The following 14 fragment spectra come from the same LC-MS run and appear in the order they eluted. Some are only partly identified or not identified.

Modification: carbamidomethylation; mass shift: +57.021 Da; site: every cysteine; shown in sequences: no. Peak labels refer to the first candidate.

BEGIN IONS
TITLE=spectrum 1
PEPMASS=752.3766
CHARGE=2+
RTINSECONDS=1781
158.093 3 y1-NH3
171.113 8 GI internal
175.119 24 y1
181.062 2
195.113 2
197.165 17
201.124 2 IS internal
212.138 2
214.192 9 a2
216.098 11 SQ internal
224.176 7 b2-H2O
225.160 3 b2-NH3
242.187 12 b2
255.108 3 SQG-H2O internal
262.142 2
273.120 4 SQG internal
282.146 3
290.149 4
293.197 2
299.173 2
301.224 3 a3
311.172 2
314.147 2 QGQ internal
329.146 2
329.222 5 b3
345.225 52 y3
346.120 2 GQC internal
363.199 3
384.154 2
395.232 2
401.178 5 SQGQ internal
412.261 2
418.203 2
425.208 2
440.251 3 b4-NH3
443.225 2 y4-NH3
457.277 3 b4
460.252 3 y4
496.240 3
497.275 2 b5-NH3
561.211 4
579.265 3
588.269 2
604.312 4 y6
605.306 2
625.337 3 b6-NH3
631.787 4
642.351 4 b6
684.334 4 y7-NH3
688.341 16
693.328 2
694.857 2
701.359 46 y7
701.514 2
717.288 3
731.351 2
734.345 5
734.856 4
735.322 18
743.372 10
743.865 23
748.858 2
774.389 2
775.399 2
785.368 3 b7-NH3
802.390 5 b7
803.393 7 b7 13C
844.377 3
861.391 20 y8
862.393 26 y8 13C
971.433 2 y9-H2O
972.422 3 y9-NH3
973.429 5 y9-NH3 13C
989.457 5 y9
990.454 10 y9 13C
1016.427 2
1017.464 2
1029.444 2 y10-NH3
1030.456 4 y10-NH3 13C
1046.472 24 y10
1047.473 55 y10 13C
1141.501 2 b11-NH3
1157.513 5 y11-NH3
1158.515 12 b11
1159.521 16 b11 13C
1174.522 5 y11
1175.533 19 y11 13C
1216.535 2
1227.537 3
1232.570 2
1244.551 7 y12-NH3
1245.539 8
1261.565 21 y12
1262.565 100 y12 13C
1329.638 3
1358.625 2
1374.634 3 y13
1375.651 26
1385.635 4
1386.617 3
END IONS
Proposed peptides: {"KISQGQCPGSDGIR selected as M+1": 0.99}
Monoisotopic mass: 1501.7307 Da | Explained intensity: 73% | Bonds covered: 11 of 13 | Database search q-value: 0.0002

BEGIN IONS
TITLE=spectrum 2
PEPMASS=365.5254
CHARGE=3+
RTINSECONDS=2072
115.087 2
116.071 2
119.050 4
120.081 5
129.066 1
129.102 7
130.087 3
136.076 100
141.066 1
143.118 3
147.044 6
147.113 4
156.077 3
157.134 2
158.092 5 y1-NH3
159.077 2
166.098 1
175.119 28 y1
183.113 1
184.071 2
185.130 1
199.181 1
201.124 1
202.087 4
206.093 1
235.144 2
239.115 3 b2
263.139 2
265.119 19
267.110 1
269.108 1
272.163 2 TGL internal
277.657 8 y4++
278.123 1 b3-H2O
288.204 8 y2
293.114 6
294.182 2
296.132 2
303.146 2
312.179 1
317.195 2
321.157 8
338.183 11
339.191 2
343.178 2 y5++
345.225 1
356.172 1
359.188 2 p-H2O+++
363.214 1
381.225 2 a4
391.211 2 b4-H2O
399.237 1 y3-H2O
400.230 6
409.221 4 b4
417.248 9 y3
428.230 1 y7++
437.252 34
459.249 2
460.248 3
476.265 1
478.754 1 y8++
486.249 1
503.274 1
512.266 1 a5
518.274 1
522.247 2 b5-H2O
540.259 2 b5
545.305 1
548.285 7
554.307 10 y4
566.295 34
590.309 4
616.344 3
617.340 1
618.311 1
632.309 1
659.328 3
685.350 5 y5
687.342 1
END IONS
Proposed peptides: {"HTGLMHELR selected as M+1": 0.99}
Monoisotopic mass: 1092.5498 Da | Explained intensity: 23% | Bonds covered: 7 of 8 | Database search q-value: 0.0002

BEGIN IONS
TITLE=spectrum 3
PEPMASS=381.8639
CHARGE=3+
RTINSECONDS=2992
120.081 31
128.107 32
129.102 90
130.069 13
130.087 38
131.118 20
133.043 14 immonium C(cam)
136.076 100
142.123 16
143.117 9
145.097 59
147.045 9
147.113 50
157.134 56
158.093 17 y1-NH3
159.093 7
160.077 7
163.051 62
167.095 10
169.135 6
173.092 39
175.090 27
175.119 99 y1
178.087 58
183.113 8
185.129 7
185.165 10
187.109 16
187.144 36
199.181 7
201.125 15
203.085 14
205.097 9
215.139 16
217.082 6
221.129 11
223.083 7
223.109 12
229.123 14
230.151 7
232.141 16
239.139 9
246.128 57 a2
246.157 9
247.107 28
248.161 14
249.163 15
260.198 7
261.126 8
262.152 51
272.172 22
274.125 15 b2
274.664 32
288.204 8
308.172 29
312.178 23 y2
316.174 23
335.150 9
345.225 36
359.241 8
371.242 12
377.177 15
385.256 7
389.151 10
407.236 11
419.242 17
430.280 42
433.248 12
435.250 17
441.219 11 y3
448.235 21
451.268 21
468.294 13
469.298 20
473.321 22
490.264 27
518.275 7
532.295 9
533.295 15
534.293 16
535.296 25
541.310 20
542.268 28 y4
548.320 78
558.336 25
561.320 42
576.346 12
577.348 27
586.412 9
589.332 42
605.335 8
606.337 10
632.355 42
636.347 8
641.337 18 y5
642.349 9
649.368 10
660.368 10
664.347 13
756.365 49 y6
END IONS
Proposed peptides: {"LCIDVTEHR selected as M+1": 0.85, "another sequence or form": 0.15}
Monoisotopic mass: 1141.5550 Da | Explained intensity: 14% | Bonds covered: 7 of 8 | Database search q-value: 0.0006

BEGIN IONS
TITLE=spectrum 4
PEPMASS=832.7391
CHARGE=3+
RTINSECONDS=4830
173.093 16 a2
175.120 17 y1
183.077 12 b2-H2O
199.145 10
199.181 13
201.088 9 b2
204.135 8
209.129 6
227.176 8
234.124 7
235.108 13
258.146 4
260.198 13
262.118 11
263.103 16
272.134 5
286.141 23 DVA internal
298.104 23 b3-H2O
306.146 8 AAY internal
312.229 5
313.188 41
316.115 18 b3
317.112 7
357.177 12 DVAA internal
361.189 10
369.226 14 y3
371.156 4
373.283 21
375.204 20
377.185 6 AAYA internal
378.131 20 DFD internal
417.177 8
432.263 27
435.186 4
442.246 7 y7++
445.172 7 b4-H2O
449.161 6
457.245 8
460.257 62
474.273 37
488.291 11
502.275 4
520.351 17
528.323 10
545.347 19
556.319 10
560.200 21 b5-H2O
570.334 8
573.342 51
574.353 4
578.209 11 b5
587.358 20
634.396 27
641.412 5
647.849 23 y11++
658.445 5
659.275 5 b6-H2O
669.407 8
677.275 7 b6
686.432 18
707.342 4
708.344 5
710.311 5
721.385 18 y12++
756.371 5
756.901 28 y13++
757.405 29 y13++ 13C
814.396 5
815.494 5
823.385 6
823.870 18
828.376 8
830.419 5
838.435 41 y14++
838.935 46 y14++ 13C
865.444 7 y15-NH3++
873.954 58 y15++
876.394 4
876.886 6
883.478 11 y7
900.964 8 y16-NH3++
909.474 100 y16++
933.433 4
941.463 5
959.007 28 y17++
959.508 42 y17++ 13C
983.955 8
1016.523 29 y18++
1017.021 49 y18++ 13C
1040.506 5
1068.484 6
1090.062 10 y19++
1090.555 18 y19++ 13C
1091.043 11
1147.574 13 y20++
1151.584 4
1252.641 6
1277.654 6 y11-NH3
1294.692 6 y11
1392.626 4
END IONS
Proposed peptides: {"EADFDVAAYAFPAKDEQTRPPR selected as M+2": 0.99}
Monoisotopic mass: 2493.1925 Da | Explained intensity: 53% | Bonds covered: 13 of 21 | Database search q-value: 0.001

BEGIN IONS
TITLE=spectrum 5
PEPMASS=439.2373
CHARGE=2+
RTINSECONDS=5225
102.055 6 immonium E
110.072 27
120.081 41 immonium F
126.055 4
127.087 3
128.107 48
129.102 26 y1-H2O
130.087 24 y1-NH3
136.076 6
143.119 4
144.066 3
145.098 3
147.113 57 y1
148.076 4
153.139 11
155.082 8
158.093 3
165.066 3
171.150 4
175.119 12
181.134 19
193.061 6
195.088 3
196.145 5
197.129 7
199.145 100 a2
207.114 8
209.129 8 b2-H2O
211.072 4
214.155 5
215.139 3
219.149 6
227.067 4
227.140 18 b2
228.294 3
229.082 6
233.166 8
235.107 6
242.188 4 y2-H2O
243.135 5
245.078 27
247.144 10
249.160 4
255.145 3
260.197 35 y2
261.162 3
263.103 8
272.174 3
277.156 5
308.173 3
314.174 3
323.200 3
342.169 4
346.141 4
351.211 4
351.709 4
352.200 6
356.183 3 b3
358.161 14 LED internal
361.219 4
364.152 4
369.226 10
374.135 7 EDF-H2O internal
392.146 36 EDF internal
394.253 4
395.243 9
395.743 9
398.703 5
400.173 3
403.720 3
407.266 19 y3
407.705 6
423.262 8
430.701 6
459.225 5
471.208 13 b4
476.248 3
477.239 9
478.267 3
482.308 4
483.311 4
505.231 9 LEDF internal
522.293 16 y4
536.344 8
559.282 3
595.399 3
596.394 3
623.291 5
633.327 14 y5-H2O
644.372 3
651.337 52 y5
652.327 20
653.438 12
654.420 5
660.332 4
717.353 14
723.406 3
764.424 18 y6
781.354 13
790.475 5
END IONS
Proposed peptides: {"(+42.01)-ALEDFIK": 0.85, "another sequence or form": 0.15}
Monoisotopic mass: 876.4593 Da | Explained intensity: 49% | Bonds covered: 6 of 6 | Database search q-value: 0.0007

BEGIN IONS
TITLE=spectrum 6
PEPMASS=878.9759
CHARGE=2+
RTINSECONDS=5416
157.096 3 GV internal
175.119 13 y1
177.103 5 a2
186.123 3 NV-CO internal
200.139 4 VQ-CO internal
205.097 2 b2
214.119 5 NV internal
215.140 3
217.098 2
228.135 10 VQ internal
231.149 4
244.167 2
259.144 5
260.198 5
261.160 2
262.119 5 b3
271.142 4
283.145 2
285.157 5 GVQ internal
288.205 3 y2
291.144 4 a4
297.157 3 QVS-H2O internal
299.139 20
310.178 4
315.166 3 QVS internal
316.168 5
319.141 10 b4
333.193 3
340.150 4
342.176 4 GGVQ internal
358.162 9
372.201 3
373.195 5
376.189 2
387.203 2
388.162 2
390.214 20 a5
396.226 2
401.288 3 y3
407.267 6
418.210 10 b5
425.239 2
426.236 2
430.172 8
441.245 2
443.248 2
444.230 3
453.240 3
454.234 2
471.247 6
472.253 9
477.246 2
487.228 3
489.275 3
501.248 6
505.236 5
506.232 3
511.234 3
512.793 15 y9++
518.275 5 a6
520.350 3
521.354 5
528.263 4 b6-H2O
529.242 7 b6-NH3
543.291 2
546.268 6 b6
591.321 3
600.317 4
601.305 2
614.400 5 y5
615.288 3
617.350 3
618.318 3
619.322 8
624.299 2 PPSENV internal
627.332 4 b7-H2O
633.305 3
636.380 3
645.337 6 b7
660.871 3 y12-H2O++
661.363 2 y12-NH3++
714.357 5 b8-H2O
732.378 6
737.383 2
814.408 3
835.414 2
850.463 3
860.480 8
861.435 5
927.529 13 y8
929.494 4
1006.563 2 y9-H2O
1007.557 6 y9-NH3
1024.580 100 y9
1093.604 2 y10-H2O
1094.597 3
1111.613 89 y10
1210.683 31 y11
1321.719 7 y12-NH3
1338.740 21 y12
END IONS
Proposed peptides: {"GFGGVQVSPPSENVIIR selected as M+1": 0.99}
Monoisotopic mass: 1754.9315 Da | Explained intensity: 65% | Bonds covered: 12 of 16 | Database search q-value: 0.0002

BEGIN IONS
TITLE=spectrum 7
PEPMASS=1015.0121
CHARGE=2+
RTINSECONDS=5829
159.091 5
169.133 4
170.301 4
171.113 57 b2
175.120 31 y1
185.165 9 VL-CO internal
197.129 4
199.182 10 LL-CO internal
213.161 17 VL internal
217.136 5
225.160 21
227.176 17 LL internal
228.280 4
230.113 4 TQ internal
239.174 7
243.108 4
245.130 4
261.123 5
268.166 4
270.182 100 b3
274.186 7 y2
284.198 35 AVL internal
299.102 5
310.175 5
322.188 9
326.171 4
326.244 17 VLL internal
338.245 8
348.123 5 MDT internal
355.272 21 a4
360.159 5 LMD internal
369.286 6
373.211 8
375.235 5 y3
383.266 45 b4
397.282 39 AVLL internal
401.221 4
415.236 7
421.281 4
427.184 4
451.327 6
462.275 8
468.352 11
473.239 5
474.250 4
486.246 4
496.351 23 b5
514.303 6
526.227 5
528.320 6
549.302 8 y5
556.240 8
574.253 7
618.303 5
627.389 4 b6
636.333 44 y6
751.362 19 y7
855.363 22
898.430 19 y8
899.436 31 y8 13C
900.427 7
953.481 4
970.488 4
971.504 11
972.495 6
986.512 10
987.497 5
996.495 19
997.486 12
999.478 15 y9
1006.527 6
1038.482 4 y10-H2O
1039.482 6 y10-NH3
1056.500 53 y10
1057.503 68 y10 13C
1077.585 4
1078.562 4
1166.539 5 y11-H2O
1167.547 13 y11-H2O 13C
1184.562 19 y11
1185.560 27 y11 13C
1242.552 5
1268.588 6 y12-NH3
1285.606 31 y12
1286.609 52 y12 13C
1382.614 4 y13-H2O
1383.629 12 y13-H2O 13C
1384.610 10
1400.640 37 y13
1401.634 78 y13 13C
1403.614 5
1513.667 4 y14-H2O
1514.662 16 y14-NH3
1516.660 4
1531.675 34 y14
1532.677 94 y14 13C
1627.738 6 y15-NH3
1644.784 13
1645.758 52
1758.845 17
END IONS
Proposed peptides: {"VAVLLMDTQGTFDSSSTVR selected as M+2": 0.99}
Monoisotopic mass: 2026.0041 Da | Explained intensity: 73% | Bonds covered: 16 of 18 | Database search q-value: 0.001

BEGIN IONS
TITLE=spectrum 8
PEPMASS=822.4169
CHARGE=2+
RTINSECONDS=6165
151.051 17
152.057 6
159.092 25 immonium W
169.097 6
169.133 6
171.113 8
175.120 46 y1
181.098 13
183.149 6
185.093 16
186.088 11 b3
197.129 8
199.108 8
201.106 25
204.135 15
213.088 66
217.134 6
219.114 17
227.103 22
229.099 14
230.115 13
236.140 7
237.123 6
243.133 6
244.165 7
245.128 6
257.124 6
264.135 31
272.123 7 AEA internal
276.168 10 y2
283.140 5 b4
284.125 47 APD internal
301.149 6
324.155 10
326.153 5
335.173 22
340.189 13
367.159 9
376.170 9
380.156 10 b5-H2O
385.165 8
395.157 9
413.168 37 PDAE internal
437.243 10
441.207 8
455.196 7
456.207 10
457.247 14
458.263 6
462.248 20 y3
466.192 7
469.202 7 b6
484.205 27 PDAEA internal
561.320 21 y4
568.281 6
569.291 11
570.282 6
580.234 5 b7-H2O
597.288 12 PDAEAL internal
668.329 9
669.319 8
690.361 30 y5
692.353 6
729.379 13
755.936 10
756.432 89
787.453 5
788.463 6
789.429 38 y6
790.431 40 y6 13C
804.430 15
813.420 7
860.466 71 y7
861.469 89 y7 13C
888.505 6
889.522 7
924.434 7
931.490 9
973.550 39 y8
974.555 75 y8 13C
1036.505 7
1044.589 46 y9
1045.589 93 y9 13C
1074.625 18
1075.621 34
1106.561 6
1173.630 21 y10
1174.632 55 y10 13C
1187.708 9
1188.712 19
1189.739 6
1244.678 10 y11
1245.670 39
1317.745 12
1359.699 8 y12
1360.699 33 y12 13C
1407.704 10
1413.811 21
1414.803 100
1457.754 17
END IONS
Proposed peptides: {"GGAPDAEALAVEVWTR selected as M+2": 0.99}
Monoisotopic mass: 1640.8158 Da | Explained intensity: 48% | Bonds covered: 13 of 15 | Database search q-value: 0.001

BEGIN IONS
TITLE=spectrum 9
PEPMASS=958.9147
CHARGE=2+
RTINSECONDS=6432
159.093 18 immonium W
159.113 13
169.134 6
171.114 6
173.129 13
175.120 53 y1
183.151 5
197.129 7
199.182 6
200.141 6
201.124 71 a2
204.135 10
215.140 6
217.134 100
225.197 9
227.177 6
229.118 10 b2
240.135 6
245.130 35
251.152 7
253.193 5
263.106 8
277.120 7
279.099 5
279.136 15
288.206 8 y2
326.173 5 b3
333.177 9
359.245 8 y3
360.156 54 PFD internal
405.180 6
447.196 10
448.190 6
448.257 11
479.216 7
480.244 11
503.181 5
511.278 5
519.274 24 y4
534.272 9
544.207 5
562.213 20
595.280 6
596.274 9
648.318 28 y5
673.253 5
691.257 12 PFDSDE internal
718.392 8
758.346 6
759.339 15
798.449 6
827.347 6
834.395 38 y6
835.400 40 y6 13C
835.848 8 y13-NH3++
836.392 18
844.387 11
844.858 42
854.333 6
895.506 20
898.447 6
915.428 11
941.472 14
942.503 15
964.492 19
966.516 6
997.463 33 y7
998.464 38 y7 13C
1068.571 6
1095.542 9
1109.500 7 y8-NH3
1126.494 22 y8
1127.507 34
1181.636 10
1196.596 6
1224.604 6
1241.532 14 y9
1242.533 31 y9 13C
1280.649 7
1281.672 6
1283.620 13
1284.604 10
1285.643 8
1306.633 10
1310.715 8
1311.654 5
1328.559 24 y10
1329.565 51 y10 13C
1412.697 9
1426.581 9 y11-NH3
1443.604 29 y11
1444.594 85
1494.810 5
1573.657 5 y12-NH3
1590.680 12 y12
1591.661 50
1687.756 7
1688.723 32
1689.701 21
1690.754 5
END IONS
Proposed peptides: {"DIPFDSDEYWECAIR selected as M+1": 0.99}
Monoisotopic mass: 1914.8094 Da | Explained intensity: 40% | Bonds covered: 13 of 14 | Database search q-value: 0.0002

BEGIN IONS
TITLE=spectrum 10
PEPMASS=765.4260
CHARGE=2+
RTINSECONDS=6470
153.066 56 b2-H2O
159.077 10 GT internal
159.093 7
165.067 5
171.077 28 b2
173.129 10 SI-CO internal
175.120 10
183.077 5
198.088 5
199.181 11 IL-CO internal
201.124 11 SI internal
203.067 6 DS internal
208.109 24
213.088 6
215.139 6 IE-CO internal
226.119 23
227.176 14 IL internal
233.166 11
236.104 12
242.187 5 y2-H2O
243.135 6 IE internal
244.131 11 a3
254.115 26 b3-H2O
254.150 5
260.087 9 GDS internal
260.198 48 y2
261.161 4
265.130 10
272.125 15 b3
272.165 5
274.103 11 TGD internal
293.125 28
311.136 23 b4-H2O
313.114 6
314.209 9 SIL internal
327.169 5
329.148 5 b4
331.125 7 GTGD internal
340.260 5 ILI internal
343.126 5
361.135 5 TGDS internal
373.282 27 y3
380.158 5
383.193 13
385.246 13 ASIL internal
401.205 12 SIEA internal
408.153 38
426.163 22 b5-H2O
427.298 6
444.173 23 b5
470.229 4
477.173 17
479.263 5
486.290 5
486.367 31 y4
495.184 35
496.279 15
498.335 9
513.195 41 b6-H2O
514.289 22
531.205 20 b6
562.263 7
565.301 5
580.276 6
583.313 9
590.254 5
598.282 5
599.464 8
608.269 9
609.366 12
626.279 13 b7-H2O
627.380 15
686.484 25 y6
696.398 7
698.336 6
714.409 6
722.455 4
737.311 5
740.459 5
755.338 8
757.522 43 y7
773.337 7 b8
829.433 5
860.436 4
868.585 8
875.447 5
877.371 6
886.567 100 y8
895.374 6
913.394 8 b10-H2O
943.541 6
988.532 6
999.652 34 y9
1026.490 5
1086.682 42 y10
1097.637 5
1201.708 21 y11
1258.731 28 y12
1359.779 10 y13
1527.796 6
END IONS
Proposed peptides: {"(+42.01)-AGTGDSIEASILILK": 0.80, "another sequence or form": 0.20}

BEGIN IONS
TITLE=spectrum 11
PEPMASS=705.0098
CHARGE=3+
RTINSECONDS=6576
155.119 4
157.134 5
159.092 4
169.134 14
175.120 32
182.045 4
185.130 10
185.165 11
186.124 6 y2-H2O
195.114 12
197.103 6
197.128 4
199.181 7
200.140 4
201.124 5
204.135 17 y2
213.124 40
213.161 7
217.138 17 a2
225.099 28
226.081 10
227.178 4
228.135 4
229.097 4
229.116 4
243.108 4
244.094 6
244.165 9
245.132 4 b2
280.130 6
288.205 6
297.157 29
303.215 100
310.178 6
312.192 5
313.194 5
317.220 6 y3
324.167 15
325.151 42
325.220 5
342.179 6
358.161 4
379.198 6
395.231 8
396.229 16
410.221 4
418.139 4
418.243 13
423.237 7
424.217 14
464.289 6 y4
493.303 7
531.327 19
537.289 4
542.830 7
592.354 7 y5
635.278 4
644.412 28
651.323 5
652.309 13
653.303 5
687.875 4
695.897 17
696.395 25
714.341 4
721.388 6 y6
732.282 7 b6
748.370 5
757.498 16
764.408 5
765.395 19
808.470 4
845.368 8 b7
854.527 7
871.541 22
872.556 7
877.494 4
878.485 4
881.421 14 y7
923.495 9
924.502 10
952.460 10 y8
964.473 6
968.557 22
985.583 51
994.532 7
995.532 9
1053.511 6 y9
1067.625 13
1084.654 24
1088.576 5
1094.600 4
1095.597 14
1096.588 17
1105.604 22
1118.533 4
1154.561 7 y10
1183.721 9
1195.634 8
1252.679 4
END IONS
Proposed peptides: {"IMNEDELLTTACEQFLGK selected as M+1": 0.90}
Monoisotopic mass: 2110.9915 Da | Explained intensity: 11% | Bonds covered: 12 of 17 | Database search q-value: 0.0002

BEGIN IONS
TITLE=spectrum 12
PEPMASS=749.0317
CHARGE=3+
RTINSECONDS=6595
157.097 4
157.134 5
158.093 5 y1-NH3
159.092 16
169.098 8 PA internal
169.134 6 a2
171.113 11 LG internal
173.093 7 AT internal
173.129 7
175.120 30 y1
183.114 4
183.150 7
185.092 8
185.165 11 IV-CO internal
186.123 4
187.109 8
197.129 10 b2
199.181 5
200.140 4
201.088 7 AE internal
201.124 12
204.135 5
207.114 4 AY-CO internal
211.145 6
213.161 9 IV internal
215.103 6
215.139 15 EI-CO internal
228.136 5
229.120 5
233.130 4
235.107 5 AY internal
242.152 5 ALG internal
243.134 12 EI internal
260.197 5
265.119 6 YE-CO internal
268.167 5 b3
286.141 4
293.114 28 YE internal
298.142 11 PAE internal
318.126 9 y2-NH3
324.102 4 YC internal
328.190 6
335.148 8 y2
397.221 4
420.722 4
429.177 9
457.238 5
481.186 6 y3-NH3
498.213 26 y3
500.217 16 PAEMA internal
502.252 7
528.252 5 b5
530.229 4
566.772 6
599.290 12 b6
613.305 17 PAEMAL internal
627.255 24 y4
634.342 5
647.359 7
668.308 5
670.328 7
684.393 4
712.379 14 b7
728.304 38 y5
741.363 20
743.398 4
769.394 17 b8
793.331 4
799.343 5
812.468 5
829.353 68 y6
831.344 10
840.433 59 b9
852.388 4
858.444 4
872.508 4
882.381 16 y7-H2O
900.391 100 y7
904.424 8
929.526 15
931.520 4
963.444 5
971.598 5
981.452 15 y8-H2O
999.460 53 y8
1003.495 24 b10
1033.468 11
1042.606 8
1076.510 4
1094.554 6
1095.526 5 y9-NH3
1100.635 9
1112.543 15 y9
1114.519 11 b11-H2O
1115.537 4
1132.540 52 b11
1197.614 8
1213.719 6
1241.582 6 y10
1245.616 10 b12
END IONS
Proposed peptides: {"VPAEMALGAYEIVATTEYCR selected as M+1": 0.98}
Monoisotopic mass: 2243.0602 Da | Explained intensity: 70% | Bonds covered: 17 of 19 | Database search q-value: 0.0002

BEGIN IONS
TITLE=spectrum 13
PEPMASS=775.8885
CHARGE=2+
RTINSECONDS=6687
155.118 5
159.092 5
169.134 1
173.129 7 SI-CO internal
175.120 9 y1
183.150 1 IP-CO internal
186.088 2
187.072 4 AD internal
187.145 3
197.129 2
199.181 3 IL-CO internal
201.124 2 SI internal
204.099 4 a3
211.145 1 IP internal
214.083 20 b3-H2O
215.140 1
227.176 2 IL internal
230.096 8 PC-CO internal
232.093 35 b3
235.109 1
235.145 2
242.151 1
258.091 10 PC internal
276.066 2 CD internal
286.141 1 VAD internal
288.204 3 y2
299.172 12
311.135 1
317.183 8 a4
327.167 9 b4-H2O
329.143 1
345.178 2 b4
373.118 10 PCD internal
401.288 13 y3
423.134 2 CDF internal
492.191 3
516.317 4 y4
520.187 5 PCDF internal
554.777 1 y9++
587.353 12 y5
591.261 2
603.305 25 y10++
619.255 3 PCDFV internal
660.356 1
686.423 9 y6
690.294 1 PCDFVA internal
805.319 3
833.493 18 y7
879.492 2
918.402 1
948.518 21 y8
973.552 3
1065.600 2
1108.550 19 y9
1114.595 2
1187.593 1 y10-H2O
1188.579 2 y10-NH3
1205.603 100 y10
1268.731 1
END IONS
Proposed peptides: {"SGSIPCDFVADILR selected as M+1": 0.99}
Monoisotopic mass: 1548.7606 Da | Explained intensity: 86% | Bonds covered: 11 of 13 | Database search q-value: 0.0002

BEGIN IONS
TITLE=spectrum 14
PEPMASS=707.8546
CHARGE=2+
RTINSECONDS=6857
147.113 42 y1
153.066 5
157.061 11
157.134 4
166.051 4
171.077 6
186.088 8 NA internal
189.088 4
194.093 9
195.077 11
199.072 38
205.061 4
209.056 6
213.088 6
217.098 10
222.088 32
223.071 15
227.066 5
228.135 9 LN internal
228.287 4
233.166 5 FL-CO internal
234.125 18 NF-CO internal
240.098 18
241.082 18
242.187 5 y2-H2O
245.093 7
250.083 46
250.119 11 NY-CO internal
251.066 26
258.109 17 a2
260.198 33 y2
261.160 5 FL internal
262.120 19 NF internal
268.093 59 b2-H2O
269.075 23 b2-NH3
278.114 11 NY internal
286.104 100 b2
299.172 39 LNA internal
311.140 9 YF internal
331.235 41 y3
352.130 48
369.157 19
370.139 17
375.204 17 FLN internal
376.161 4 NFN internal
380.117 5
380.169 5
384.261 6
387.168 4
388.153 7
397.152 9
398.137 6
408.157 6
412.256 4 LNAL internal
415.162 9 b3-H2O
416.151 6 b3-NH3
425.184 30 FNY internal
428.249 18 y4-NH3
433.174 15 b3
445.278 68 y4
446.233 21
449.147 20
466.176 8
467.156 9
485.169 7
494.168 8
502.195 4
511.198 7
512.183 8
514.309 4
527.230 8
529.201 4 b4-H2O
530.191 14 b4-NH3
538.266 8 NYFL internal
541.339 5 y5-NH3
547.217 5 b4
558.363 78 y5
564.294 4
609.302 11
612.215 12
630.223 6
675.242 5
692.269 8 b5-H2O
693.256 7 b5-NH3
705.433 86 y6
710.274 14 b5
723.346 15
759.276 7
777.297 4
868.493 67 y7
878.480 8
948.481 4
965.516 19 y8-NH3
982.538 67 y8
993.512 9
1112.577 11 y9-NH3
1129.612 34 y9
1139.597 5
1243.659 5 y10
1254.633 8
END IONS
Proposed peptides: {"(+42.01)-ENFNYFLNALK": 0.80, "another sequence or form": 0.20}

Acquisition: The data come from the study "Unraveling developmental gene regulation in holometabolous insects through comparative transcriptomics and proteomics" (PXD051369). Source species: Bombyx mori. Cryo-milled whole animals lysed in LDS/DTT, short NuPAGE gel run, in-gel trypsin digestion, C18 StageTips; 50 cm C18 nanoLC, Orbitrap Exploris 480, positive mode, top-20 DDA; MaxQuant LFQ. Conditions of this sample: material: whole animal; time: pupa, day 3 post-pupation; stage: pupa. The peptides result from digestion with trypsin. Acquisition details: instrument Orbitrap Exploris 480, fragmentation HCD.